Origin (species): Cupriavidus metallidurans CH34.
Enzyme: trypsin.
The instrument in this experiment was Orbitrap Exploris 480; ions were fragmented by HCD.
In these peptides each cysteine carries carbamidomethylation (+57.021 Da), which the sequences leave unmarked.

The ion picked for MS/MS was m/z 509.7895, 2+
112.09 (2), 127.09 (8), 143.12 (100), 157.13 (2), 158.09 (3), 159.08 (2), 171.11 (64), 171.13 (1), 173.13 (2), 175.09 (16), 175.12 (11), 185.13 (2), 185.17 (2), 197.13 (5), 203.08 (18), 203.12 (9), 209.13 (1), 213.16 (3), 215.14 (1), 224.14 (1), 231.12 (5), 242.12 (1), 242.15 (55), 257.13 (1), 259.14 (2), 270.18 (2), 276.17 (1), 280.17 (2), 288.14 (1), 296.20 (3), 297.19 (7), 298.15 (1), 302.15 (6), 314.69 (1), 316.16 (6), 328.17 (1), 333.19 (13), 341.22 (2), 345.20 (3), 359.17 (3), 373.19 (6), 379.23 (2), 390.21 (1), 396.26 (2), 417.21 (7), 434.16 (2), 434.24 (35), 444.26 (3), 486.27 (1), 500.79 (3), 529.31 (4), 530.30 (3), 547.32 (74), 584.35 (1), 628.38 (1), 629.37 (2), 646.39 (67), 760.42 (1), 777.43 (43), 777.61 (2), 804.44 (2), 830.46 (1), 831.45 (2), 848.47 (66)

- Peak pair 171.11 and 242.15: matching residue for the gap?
  The gap comes to 71.04. The residue that fits is alanine (A), residue mass 71.04.

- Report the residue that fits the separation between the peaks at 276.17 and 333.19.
  The residue mass of glycine (G) is 57.02, which matches the gap of 57.02.

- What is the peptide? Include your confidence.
  GIAMVLTGTR (secure, 99%)

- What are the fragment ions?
  imm R-NH3	112.09
a2	143.12
internal IA-CO	157.13
y1-NH3	158.09
internal TG	159.08
b2	171.11
internal AM-CO	175.09
y1	175.12
internal IA	185.13
internal VL-CO	185.17
internal LT-H2O	197.13
internal AM	203.08
internal MV-CO	203.12
internal VL	213.16
internal LT	215.14
b3-H2O	224.14
internal MV	231.12
b3	242.15
y2-NH3	259.14
y2	276.17
internal AMV	302.15
y6-H2O++	314.69
y3-NH3	316.16
y3	333.19
a4	345.20
b4	373.19
y4-NH3	417.21
y4	434.24
parent-H2O++	500.79
y5-H2O	529.31
y5-NH3	530.30
y5	547.32
y6-H2O	628.38
y6-NH3	629.37
y6	646.39
y7	777.43
y8-H2O	830.46
y8	848.47

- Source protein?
  Bifunctional purine biosynthesis protein PurH (purH, Q1LRB3), residues 511 to 520.

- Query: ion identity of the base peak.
  The signal at m/z 143.12 corresponds to a2, namely the first 2 residues (GI), charge 1+, minus CO.